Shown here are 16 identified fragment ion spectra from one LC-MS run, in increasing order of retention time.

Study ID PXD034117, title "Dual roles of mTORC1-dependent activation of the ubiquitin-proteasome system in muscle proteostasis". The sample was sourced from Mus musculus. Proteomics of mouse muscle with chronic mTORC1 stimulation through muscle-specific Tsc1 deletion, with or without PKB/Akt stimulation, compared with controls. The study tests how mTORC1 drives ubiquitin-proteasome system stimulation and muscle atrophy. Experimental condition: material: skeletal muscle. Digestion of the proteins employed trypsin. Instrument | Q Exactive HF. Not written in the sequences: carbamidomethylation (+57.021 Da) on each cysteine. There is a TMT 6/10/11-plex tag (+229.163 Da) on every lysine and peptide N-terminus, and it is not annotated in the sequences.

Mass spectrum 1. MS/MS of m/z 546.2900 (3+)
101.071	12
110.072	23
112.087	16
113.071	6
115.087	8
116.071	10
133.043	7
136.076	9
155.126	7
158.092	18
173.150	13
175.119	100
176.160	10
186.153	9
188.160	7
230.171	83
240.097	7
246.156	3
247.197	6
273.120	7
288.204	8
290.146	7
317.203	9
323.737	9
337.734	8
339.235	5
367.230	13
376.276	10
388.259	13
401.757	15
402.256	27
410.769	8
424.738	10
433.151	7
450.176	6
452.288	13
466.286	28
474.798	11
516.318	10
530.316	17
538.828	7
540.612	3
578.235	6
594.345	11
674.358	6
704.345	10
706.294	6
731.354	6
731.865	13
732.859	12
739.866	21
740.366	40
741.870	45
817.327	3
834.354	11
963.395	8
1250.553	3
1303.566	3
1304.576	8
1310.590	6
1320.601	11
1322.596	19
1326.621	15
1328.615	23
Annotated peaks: 175.119: y1; 290.146: y2; 450.176: y3; 578.235: y4; 706.294: y5; 834.354: y6; 963.395: y7; 317.203: b1; 337.734: b2^2+; 402.256: b3^2+; 466.286: b4^2+; 530.316: b5^2+; 594.345: b6^2+; 674.358: b7^2+; 731.865: b8^2+; 158.092: y1-NH3; 273.120: y2-NH3; 433.151: y3-NH3; 817.327: y6-NH3; 540.612: precursor-NH3^3+; 101.071: Imm-Q; 112.087: Imm-R-NH3; 133.043: Imm-C(cam); 230.171: tag ion
Sequence: SKEQQQCDR (0.99)
Theoretical neutral mass: 1635.8404 Da
Protein match: Alpha-ketoglutarate-dependent dioxygenase alkB homolog 3 (Alkbh3, Q8K1E6)
Precursor neutral mass: 1635.848 Da

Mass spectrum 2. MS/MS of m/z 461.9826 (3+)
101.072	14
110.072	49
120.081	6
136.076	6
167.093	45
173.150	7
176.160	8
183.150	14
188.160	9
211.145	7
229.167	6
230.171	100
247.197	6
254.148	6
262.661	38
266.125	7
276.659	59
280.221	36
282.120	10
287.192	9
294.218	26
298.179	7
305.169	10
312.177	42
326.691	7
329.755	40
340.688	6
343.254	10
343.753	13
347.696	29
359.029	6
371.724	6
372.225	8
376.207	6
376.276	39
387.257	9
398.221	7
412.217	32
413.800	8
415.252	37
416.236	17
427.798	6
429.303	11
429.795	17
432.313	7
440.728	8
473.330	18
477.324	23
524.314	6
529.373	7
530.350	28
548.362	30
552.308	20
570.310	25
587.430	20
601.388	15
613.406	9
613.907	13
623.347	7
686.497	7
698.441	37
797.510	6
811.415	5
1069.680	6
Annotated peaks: 376.276: y1; 473.330: y2; 530.350: y3; 601.388: y4; 698.441: y5; 797.510: y6; 587.430: b1; 294.218: b1^2+; 686.497: b2; 343.753: b2^2+; 427.798: b4^2+; 230.171: tag ion
Sequence: KVPAGPK (0.99)
Theoretical neutral mass: 1382.9218 Da
Protein match: Large ribosomal subunit protein uL30 (Rpl7, P14148)
Precursor neutral mass: 1382.926 Da

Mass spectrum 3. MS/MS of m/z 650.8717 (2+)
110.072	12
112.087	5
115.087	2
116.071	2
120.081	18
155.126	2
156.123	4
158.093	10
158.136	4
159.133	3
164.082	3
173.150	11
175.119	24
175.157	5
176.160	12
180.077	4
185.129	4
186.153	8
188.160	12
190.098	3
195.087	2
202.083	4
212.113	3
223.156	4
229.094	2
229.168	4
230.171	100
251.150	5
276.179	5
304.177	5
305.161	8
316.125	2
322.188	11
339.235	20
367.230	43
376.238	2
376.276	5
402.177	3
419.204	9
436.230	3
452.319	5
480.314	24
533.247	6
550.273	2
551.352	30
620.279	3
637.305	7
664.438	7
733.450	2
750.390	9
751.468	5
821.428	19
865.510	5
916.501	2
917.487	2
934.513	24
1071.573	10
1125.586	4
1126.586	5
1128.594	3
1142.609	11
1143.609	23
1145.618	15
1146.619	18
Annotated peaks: 175.119: y1; 322.188: y2; 436.230: y3; 550.273: y4; 637.305: y5; 750.390: y6; 821.428: y7; 934.513: y8; 367.230: b1; 480.314: b2; 551.352: b3; 664.438: b4; 751.468: b5; 376.238: b5^2+; 865.510: b6; 158.093: y1-NH3; 304.177: y2-H2O; 305.161: y2-NH3; 419.204: y3-NH3; 533.247: y4-NH3; 620.279: y5-NH3; 916.501: y8-H2O; 917.487: y8-NH3; 733.450: b5-H2O; 339.235: a1; 452.319: a2; 185.129: LA internal; 202.083: SN internal; 229.094: NN internal; 316.125: SNN internal; 110.072: Imm-H; 112.087: Imm-R-NH3; 120.081: Imm-F; 230.171: tag ion
Sequence: HLALSNNFR (0.99)
Theoretical neutral mass: 1299.7251 Da
Protein match: Titin (Ttn, A2ASS6)
Precursor neutral mass: 1299.729 Da

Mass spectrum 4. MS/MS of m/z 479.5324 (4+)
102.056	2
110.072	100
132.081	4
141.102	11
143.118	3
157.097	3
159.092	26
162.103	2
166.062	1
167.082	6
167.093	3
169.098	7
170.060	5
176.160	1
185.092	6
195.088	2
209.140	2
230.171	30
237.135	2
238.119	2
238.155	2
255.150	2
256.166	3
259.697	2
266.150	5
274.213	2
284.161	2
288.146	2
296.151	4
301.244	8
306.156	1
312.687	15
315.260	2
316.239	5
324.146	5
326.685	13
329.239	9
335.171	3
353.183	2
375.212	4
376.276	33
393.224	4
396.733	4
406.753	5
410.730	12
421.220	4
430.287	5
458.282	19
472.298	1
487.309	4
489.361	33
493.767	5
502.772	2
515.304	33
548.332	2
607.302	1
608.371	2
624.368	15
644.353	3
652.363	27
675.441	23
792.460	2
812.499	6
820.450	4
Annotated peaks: 376.276: y1; 489.361: y2; 675.441: y3; 812.499: y4; 406.753: y4^2+; 548.332: y7^2+; 329.239: b1; 458.282: b2; 515.304: b3; 652.363: b4; 326.685: b4^2+; 375.212: b5^2+; 820.450: b6; 410.730: b6^2+; 502.772: b8^2+; 493.767: b8-H2O^2+; 301.244: a1; 430.287: a2; 487.309: a3; 624.368: a4; 792.460: a6; 141.102: PA-CO internal; 157.097: PS-CO internal; 167.082: PS-H2O internal; 167.093: GH-CO internal; 169.098: PA internal; 185.092: PS internal; 195.088: GH internal; 209.140: VH-CO internal; 237.135: VH internal; 266.150: PAP internal; 284.161: PSV internal; 296.151: HW-CO internal; 306.156: HPA internal; 324.146: HW internal; 353.183: PAPS internal; 421.220: PSVH internal; 607.302: PSVHW internal; 102.056: Imm-E; 110.072: Imm-H; 159.092: Imm-W; 230.171: tag ion
Sequence: VEGHPAPSVHWLK (0.99)
Theoretical neutral mass: 1914.0881 Da
Protein match: Obscurin (Obscn, A2AAJ9)
Precursor neutral mass: 1914.100 Da

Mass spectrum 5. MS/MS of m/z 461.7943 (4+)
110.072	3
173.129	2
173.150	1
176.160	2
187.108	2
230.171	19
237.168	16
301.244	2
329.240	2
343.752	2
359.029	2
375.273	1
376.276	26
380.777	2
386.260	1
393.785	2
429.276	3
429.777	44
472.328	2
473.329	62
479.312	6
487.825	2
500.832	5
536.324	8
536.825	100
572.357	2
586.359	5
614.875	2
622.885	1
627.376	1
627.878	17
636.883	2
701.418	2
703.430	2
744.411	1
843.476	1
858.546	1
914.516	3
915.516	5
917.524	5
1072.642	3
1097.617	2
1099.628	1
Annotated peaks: 376.276: y1; 473.329: y2; 237.168: y2^2+; 329.240: b1; 343.752: b2^2+; 858.546: b4; 429.777: b4^2+; 479.312: b5^2+; 1072.642: b6; 536.825: b6^2+; 586.359: b7^2+; 636.883: b8^2+; 627.878: b8-H2O^2+; 301.244: a1; 230.171: tag ion
Sequence: VKGDVDVTVPK (0.85); or VKGDVDVSLPK (0.10)
The fragments do not clearly separate these candidates.
Theoretical neutral mass: 1843.1387 Da
Protein match: AHNAK nucleoprotein (Ahnak, E9Q616)
Precursor neutral mass: 1843.148 Da

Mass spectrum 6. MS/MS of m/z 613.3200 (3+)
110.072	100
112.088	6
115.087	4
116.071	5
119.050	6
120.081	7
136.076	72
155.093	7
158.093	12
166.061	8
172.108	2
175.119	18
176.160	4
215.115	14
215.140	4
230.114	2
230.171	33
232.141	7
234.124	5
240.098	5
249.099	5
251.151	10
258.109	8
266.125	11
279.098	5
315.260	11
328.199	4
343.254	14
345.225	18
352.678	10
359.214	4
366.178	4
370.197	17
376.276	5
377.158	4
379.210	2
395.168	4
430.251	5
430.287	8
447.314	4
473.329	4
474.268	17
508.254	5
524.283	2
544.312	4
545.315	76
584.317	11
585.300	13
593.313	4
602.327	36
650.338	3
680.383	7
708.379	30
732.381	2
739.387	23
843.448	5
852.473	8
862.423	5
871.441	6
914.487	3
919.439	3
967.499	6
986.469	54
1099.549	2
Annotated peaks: 175.119: y1; 232.141: y2; 345.225: y3; 474.268: y4; 602.327: y5; 739.387: y6; 370.197: y6^2+; 852.473: y7; 967.499: y8; 343.254: b1; 430.287: b2; 545.315: b3; 708.379: b4; 871.441: b5; 986.469: b6; 1099.549: b7; 158.093: y1-NH3; 215.115: y2-NH3; 328.199: y3-NH3; 584.317: y5-H2O; 585.300: y5-NH3; 315.260: a1; 680.383: a4; 843.448: a5; 230.114: QE-CO internal; 240.098: QE-H2O internal; 251.151: IH internal; 258.109: QE internal; 266.125: HQ internal; 279.098: DY internal; 366.178: DIH internal; 377.158: HQE-H2O internal; 379.210: IHQ internal; 395.168: HQE internal; 508.254: IHQE internal; 110.072: Imm-H; 112.088: Imm-R-NH3; 136.076: Imm-Y; 230.171: tag ion
Sequence: LSDYYDIHQEIGR (0.99)
Theoretical neutral mass: 1836.9209 Da
Protein match: Striated muscle-specific serine/threonine-protein kinase (Speg, Q62407)
Precursor neutral mass: 1836.938 Da

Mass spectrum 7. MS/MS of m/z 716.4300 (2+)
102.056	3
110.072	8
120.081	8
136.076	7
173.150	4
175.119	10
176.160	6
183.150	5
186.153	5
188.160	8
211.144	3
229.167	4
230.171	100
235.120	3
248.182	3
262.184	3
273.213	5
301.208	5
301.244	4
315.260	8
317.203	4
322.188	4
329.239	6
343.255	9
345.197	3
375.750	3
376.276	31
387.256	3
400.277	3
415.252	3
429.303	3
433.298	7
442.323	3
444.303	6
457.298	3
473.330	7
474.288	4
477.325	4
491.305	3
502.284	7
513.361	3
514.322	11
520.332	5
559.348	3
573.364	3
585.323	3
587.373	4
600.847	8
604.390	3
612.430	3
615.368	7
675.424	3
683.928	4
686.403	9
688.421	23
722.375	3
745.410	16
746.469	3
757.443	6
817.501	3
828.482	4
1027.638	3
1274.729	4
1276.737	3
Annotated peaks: 376.276: y1; 491.305: y2; 604.390: y3; 675.424: y4; 746.469: y5; 817.501: y6; 301.208: b1; 415.252: b2; 502.284: b3; 615.368: b4; 686.403: b5; 757.443: b6; 828.482: b7; 273.213: a1; 387.256: a2; 474.288: a3; 587.373: a4; 230.171: tag ion
Sequence: ANSLAAALDK (0.90)
Theoretical neutral mass: 1430.8499 Da
Protein match: Myosin-3 (Myh3, P13541)
Precursor neutral mass: 1430.845 Da

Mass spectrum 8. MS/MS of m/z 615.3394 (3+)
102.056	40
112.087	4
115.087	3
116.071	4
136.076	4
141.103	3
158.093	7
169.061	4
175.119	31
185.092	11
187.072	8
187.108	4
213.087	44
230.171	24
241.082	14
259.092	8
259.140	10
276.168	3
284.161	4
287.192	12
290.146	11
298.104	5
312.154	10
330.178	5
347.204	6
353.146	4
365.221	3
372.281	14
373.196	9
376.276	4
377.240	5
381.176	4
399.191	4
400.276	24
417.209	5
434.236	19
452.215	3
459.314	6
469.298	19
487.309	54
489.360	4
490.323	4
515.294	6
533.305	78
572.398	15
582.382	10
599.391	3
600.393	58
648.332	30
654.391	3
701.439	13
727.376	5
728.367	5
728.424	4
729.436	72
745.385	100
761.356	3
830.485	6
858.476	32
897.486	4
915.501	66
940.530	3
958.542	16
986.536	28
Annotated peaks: 175.119: y1; 276.168: y2; 347.204: y3; 434.236: y4; 533.305: y5; 648.332: y6; 745.385: y7; 373.196: y7^2+; 287.192: b1; 400.276: b2; 487.309: b3; 600.393: b4; 729.436: b5; 858.476: b6; 915.501: b7; 986.536: b8; 158.093: y1-NH3; 259.140: y2-NH3; 330.178: y3-NH3; 417.209: y4-NH3; 515.294: y5-H2O; 727.376: y7-H2O; 469.298: b3-H2O; 582.382: b4-H2O; 897.486: b7-H2O; 372.281: a2; 459.314: a3; 572.398: a4; 701.439: a5; 830.485: a6; 958.542: a8; 169.061: EG-H2O internal; 185.092: PD-CO internal; 187.072: EG internal; 187.108: VS internal; 213.087: PD internal; 241.082: EE-H2O internal; 259.092: EE internal; 312.154: PDV internal; 399.191: PDVS internal; 102.056: Imm-E; 112.087: Imm-R-NH3; 230.171: tag ion
Sequence: GISLEEGALPDVSATR (0.99)
Theoretical neutral mass: 1842.9890 Da
Protein match: Xin actin-binding repeat-containing protein 1 (Xirp1, O70373)
Precursor neutral mass: 1842.996 Da

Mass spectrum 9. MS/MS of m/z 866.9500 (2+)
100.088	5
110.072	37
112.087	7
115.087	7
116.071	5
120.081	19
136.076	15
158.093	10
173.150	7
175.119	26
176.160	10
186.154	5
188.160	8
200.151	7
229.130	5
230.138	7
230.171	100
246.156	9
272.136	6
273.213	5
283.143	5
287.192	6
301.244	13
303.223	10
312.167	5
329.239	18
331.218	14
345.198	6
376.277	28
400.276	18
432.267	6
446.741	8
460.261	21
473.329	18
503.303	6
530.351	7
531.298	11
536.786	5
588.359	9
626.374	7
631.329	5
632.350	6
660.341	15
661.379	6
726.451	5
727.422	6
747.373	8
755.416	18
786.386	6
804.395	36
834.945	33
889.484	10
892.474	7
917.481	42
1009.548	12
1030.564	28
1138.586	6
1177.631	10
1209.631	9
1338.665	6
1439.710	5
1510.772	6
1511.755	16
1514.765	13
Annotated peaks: 175.119: y1; 246.156: y2; 331.218: b1; 460.261: b2; 531.298: b3; 660.341: b4; 747.373: b5; 804.395: b6; 917.481: b7; 1030.564: b8; 1177.631: b9; 158.093: y1-NH3; 229.130: y2-NH3; 1009.548: y9-CH4SO; 1138.586: y10-CH4SO; 1209.631: y11-CH4SO; 1338.665: y12-CH4SO; 786.386: b6-H2O; 303.223: a1; 432.267: a2; 503.303: a3; 632.350: a4; 889.484: a7; 834.945: precursor-CH4SO^2+; 112.087: Imm-R-NH3; 120.081: Imm-F; 136.076: Imm-Y; 230.171: tag ion
Sequence: TEAESGLLFYM(ox)AR (0.99)
Theoretical neutral mass: 1731.8705 Da
Protein match: Laminin subunit alpha-2 (Lama2, Q60675)
Precursor neutral mass: 1731.885 Da

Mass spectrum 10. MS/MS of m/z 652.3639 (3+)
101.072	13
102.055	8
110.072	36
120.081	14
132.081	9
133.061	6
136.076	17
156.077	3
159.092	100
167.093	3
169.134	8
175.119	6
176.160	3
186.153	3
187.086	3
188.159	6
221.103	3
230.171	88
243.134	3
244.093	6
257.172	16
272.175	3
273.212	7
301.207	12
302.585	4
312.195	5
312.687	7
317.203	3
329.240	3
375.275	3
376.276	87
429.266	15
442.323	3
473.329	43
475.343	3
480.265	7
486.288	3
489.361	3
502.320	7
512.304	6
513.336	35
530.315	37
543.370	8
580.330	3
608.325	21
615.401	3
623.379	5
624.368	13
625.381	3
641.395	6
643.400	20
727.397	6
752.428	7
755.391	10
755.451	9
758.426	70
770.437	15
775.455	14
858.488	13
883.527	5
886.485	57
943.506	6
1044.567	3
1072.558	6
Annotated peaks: 376.276: y1; 513.336: y2; 257.172: y2^2+; 641.395: y3; 770.437: y4; 883.527: y5; 301.207: b1; 429.266: b2; 530.315: b3; 643.400: b4; 758.426: b5; 886.485: b6; 1072.558: b7; 624.368: y3-NH3; 312.687: y3-NH3^2+; 752.428: y4-H2O; 512.304: b3-H2O; 273.212: a1; 502.320: a3; 615.401: a4; 858.488: a6; 1044.567: a7; 243.134: LE internal; 244.093: DQ internal; 101.072: Imm-Q; 102.055: Imm-E; 110.072: Imm-H; 159.092: Imm-W; 230.171: tag ion
Sequence: AQTLDQWLEQHK (0.99)
Theoretical neutral mass: 1954.0678 Da
Protein match: NmrA-like family domain-containing protein 1 (Nmral1, Q8K2T1)
Precursor neutral mass: 1954.070 Da

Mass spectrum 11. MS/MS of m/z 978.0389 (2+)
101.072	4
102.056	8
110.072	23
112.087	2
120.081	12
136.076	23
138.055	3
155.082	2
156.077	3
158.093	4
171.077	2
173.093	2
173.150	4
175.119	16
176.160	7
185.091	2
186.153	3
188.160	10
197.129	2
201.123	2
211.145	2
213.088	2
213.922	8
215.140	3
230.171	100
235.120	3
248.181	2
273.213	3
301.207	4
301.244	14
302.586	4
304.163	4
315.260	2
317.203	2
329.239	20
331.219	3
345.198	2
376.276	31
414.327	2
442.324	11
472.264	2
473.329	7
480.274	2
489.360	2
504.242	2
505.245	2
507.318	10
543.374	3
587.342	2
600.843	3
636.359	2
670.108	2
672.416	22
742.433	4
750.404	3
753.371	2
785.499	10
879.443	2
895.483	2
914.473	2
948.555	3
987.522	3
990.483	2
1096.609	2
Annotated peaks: 376.276: y1; 507.318: y2; 636.359: y3; 750.404: y4; 879.443: y5; 329.239: b1; 442.324: b2; 543.374: b3; 672.416: b4; 785.499: b5; 948.555: b6; 990.483: y6-NH3; 301.244: a1; 414.327: a2; 101.072: Imm-Q; 102.056: Imm-E; 136.076: Imm-Y; 230.171: tag ion
Sequence: VITELYQENEMK (0.99)
Theoretical neutral mass: 1954.0487 Da
Protein match: Melanoma inhibitory activity protein 2 (Mia2, Q91ZV0)
Precursor neutral mass: 1954.063 Da

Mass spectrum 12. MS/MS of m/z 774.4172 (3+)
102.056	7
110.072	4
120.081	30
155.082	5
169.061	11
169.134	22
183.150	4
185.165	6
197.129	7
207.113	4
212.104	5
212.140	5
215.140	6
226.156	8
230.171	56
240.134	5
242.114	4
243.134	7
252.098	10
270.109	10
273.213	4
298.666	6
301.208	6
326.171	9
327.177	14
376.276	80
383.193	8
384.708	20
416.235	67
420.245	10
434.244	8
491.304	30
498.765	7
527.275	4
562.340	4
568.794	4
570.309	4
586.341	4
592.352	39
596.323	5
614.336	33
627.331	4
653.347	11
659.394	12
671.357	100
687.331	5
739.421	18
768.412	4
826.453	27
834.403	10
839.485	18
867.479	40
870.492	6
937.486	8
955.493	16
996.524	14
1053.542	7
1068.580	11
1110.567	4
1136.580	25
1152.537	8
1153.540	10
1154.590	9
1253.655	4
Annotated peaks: 376.276: y1; 491.304: y2; 592.352: y3; 739.421: y4; 826.453: y5; 955.493: y6; 1068.580: y7; 301.208: b1; 416.235: b2; 614.336: b4; 671.357: b5; 768.412: b6; 867.479: b7; 996.524: b8; 1053.542: b9; 1154.590: b10; 1253.655: b11; 937.486: y6-H2O; 596.323: b4-H2O; 653.347: b5-H2O; 1136.580: b10-H2O; 273.213: a1; 586.341: a4; 839.485: a7; 155.082: GP internal; 169.134: PV-CO internal; 197.129: PV internal; 215.140: IE-CO internal; 243.134: IE internal; 326.171: PVE internal; 383.193: GPVE internal; 102.056: Imm-E; 120.081: Imm-F; 230.171: tag ion
Sequence: ADPTGPVEGTVIESFTDK (0.99)
Theoretical neutral mass: 2320.2204 Da
Protein match: Translation initiation factor IF-2, mitochondrial (Mtif2, Q91YJ5)
Precursor neutral mass: 2320.230 Da

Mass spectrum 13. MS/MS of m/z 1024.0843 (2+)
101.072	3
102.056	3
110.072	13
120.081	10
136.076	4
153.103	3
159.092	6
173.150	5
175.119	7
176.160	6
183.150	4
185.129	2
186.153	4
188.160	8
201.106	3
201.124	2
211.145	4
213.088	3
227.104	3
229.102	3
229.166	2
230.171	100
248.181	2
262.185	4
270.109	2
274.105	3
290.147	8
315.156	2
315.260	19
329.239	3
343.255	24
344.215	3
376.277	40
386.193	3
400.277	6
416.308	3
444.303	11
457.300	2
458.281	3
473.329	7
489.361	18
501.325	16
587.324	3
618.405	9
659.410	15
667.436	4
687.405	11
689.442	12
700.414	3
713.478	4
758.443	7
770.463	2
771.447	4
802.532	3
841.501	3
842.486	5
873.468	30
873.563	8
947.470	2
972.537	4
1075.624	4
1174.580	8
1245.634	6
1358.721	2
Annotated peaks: 376.277: y1; 489.361: y2; 618.405: y3; 689.442: y4; 802.532: y5; 873.563: y6; 1075.624: y8; 343.255: b1; 444.303: b2; 501.325: b3; 687.405: b4; 758.443: b5; 873.468: b6; 972.537: b7; 1245.634: b10; 1358.721: b11; 315.260: a1; 416.308: a2; 473.329: a3; 659.410: a4; 185.129: AL internal; 274.105: SDA internal; 102.056: Imm-E; 159.092: Imm-W; 230.171: tag ion
Sequence: LTGWADVSDALAELK (0.99)
Theoretical neutral mass: 2046.1403 Da
Protein match: Solute carrier family 2, facilitated glucose transporter member 4 (Slc2a4, P14142)
Precursor neutral mass: 2046.154 Da

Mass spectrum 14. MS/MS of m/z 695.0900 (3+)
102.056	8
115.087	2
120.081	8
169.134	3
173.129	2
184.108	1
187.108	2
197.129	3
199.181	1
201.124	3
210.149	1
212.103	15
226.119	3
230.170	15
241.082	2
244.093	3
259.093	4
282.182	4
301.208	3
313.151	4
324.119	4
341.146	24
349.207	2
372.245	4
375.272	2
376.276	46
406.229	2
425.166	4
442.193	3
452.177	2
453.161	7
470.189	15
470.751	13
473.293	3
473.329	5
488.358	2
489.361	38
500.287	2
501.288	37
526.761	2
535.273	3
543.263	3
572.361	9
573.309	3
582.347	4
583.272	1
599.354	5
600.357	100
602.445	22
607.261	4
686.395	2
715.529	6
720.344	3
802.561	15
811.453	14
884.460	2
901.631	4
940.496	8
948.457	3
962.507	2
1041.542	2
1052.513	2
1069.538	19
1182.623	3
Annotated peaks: 376.276: y1; 489.361: y2; 602.445: y3; 715.529: y4; 802.561: y5; 901.631: y6; 301.208: b1; 372.245: b2; 501.288: b3; 600.357: b4; 811.453: b6; 940.496: b7; 1069.538: b8; 1182.623: b9; 582.347: b4-H2O; 1052.513: b8-NH3; 473.293: a3; 572.361: a4; 1041.542: a8; 169.134: VP-CO internal; 173.129: SL-CO internal; 184.108: PN-CO internal; 187.108: VS internal; 197.129: VP internal; 201.124: SL internal; 212.103: PN internal; 241.082: EE-H2O internal; 244.093: NE internal; 259.093: EE internal; 341.146: PNE internal; 470.189: PNEE internal; 583.272: PNEEL internal; 102.056: Imm-E; 230.170: tag ion
Sequence: AAEVPNEELVSLLLK (0.99)
Theoretical neutral mass: 2082.2342 Da
Protein match: Intermembrane lipid transfer protein VPS13C (Vps13c, Q8BX70)
Precursor neutral mass: 2082.248 Da

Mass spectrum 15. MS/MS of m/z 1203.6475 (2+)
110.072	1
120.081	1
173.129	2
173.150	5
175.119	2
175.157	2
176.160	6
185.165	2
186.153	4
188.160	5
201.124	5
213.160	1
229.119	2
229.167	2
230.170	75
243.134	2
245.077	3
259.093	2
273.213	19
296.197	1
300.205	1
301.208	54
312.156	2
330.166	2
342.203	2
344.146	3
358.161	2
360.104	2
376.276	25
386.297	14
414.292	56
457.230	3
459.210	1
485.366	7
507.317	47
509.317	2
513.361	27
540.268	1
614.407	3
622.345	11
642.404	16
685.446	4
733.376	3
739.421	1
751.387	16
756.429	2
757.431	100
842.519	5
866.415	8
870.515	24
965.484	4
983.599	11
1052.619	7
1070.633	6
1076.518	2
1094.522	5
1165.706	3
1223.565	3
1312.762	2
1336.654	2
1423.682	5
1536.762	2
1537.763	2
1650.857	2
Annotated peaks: 376.276: y1; 507.317: y2; 622.345: y3; 751.387: y4; 866.415: y5; 965.484: y6; 1094.522: y7; 1223.565: y8; 1336.654: y9; 1423.682: y10; 1536.762: y11; 301.208: b1; 414.292: b2; 513.361: b3; 642.404: b4; 757.431: b5; 870.515: b6; 983.599: b7; 1070.633: b8; 1312.762: b10; 733.376: y4-H2O; 1076.518: y7-H2O; 739.421: b5-H2O; 1052.619: b8-H2O; 1165.706: b9-H2O; 273.213: a1; 386.297: a2; 485.366: a3; 614.407: a4; 842.519: a6; 173.129: IS-CO internal; 185.165: LV-CO internal; 201.124: IS internal; 213.160: LV internal; 229.119: VE internal; 243.134: LE internal; 245.077: ED internal; 259.093: EE internal; 312.156: SLE-H2O internal; 330.166: SLE internal; 342.203: LVE internal; 344.146: VED internal; 358.161: EDI internal; 360.104: DED internal; 457.230: LVED internal; 459.210: SLEE internal; 230.170: tag ion; 1537.763: y11 isotope
Sequence: ALVEDIISLEEVDEDMK (0.99)
Theoretical neutral mass: 2405.2653 Da
Protein match: Ribosome-recycling factor, mitochondrial (Mrrf, Q9D6S7)
Precursor neutral mass: 2405.280 Da

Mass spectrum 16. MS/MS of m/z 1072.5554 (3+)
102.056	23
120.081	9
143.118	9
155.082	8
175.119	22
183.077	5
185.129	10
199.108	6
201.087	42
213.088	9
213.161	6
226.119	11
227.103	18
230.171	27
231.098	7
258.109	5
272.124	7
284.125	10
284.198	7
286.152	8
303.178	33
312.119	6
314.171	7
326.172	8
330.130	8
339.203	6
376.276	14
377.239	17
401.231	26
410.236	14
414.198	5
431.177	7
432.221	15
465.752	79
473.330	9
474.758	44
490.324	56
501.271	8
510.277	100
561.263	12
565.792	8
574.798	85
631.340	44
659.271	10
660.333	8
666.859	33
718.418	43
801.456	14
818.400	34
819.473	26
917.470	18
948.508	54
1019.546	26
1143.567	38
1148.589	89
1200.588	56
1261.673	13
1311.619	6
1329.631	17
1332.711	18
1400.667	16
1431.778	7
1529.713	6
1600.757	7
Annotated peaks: 175.119: y1; 303.178: y2; 432.221: y3; 561.263: y4; 660.333: y5; 818.400: y7; 917.470: y8; 1143.567: y10; 1200.588: y11; 1329.631: y12; 1400.667: y13; 1529.713: y14; 1600.757: y15; 377.239: b1; 490.324: b2; 718.418: b4; 819.473: b5; 948.508: b6; 1019.546: b7; 1148.589: b8; 1261.673: b9; 1332.711: b10; 1431.778: b11; 286.152: y2-NH3; 1311.619: y12-H2O; 801.456: b5-H2O; 155.082: GP internal; 183.077: EA-H2O internal; 185.129: LA internal; 199.108: PE-CO internal; 201.087: EA internal; 213.088: TE-H2O internal; 213.161: VL internal; 227.103: PE internal; 231.098: TE internal; 258.109: EQ internal; 272.124: AAE internal; 284.125: EGP internal; 284.198: LAV internal; 312.119: EAE-H2O internal; 314.171: AEL internal; 326.172: PEV internal; 330.130: EAE internal; 431.177: TEAE internal; 659.271: PMTEAE internal; 102.056: Imm-E; 120.081: Imm-F; 230.171: tag ion
Sequence: FLPMTEAELAVLAAEAEGPEVGTVEEQR (0.99)
Theoretical neutral mass: 3214.6271 Da
Protein match: Perilipin-5 (Plin5, Q8BVZ1)
Precursor neutral mass: 3214.644 Da